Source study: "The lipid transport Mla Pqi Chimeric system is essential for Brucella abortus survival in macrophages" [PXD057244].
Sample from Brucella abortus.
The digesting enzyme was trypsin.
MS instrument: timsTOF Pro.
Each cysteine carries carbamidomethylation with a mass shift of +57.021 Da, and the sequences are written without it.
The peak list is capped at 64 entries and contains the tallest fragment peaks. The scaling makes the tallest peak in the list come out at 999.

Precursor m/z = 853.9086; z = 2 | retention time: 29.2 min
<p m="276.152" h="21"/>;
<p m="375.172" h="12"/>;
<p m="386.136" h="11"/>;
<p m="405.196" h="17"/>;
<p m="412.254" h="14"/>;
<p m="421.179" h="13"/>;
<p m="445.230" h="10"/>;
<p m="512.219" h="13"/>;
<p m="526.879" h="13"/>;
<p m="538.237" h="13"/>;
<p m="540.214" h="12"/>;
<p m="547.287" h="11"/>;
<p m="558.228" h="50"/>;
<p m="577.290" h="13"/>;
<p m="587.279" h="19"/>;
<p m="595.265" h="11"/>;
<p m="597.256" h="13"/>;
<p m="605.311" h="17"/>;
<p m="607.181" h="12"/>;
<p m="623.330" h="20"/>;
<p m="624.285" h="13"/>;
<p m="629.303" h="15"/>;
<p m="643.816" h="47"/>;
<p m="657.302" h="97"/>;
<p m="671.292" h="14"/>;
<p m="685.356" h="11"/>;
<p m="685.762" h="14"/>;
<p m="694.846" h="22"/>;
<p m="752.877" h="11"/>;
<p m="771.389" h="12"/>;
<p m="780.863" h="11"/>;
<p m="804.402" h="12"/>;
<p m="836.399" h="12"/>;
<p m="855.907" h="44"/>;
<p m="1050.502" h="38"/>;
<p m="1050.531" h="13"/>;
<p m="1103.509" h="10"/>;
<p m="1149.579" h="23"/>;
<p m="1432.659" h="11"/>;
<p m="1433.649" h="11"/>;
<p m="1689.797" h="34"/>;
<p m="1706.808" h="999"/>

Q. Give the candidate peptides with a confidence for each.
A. FGDTHVLCTASLEEK [0.99]

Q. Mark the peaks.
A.
  276.152 y2
  405.196 y3
  605.311 y5
  1050.502 y9
  1149.579 y10
  643.816 y11(2+)
  421.179 b4
  558.228 b5
  657.302 b6
  595.265 b11(2+)
  780.863 b14(2+)
  685.356 y12-H2O(2+)
  540.214 b5-H2O
  629.303 a6
  1706.808 precursor

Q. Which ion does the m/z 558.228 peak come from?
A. m/z 558.228 is b5: the first 5 residues (FGDTH), charge 1+.

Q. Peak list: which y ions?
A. y2, y3, y5, y9, y10 and y11.